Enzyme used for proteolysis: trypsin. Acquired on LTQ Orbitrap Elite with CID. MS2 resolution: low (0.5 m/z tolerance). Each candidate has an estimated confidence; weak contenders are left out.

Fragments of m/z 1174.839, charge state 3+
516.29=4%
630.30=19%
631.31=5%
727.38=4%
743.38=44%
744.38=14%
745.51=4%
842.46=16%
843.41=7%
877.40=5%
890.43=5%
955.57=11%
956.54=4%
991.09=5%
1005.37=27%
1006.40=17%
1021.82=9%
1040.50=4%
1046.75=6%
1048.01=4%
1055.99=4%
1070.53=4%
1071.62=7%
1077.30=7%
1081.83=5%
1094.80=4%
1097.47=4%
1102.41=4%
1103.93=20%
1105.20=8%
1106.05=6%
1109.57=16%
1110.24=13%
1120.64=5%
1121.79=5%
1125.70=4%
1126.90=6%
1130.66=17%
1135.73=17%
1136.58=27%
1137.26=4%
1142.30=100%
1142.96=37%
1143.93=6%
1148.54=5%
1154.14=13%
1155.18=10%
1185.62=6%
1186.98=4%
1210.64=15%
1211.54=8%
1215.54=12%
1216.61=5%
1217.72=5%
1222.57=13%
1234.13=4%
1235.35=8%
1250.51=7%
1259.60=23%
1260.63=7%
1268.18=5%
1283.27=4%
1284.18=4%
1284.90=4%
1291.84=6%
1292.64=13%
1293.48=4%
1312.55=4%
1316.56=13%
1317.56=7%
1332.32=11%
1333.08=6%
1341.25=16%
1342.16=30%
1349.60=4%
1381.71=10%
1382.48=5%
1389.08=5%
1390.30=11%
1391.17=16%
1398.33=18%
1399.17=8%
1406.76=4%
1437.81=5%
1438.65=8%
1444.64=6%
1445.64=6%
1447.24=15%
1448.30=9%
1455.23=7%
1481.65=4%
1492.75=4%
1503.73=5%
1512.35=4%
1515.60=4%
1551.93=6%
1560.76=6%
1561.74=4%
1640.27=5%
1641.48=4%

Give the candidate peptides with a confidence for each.
* KSPDLGEYDPLTQADS[Phospho]DES[Phospho]EDDLVLNLQQK, probability 0.98

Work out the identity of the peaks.
516.29 is y4, 630.30 is y5, 631.31 is y5+i, 727.38 is b7, 743.38 is y6, 744.38 is y6+i, 842.46 is y7, 843.41 is y7+i, 955.57 is y8, 956.54 is y8+i, 1005.37 is b9, 1006.40 is b9+i, 1021.82 is b18^2, 1055.99 is b19-H3PO4^2, 1070.53 is y9, 1102.41 is b10, 1103.93 is y18^2, 1120.64 is b20-H3PO4^2, 1142.30 is p-H3PO4^3, 1185.62 is y10, 1210.64 is y21-H3PO4^2, 1215.54 is b11, 1216.61 is b11+i, 1235.35 is b22-H3PO4^2, 1259.60 is y21^2, 1268.18 is y22-H3PO4^2, 1316.56 is b12, 1317.56 is b12+i, 1341.25 is b23^2, 1349.60 is y23-H3PO4^2, 1381.71 is b24-H2O^2, 1390.30 is b24^2 or y23-NH3^2, 1398.33 is b25-H3PO4^2 or y23^2, 1444.64 is b13, 1445.64 is b13+i, 1447.24 is b25^2, 1455.23 is b26-H3PO4^2, 1481.65 is y12, 1515.60 is b14, 1560.76 is b27^2

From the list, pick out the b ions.
b7, b9, b10, b11, b12, b13, b14, b18, b23, b25 and b27.

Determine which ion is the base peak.
The annotation at m/z 1142.30 is p-H3PO4^3, which stands for the whole peptide after loss of phosphoric acid.

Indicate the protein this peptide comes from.
Protein FAM234B (Fam234b, Q8BYI8), residues 15 to 44.